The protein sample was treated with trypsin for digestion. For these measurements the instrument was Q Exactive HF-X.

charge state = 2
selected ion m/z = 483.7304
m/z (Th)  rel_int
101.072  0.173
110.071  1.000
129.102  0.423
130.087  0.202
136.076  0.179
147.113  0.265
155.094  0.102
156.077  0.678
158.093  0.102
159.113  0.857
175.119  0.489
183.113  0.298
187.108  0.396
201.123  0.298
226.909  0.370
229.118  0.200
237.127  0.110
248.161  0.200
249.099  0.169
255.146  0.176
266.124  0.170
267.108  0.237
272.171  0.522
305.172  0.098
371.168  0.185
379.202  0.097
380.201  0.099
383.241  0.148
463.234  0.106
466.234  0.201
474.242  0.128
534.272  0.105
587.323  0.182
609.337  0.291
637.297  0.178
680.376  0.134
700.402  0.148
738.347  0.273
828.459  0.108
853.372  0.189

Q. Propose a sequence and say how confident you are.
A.
  LDTGNSMTK (prob. 0.99)

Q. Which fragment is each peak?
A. 129.102 = y_1-H2O, 130.087 = y_1-NH3, 147.113 = y_1, 201.123 = a_2, 229.118 = b_2, 248.161 = y_2, 379.202 = y_3, 466.234 = y_4, 637.297 = y_6, 738.347 = y_7, 853.372 = y_8